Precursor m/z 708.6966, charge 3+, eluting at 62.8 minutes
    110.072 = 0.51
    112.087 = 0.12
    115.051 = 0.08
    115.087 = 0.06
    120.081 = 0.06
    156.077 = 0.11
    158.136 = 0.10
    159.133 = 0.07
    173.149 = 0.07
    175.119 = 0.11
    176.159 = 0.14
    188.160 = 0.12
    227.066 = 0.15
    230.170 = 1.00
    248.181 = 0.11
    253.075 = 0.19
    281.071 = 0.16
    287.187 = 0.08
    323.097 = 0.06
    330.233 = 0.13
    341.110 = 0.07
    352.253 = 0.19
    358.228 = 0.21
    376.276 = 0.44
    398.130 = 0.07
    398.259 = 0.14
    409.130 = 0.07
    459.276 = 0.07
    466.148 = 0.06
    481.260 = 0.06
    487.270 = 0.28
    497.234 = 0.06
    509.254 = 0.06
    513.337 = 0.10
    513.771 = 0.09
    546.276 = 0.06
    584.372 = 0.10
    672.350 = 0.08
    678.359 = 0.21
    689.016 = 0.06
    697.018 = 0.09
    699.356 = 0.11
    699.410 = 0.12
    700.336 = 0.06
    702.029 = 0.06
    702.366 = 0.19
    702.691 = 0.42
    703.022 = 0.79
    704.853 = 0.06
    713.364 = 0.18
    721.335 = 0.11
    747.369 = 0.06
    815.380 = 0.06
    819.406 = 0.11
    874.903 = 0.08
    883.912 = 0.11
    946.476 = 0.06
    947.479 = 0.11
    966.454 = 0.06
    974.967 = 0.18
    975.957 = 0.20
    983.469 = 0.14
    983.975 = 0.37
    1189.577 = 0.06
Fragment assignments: 376.276 (y1 +K(tmt)), 513.337 (y2 +H), 584.372 (y3 +A), 713.364 (y9^2), 819.406 (y11^2 +PD), 358.228 (b1 +(tmt)-Q), 487.270 (b2 +E), 699.356 (b4 +PD), 874.903 (b12^2), 704.853 (y9-17^2), 330.233 (a1), 459.276 (a2), 702.691 (precursor-18^3), 703.022 (precursor-17^3), 110.072 (immonium H), 112.087 (immonium R-17), 120.081 (immonium F), 230.170 (cleaved tag)
Possible peptides:
* (tmt)-QEPDRNEC(cam)FLAHK(tmt) and a sodium ion in place of a proton (+21.982 Da), position not fixed by the fragments, 90%
Protein: Albumin (ALB, P49822)
Residues: 118-130

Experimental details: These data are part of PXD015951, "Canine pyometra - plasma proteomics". Sampled organism(s): Canis lupus familiaris. Experimental condition: material: blood plasma. The proteins were cleaved with trypsin. The spectra were recorded on Q Exactive Plus.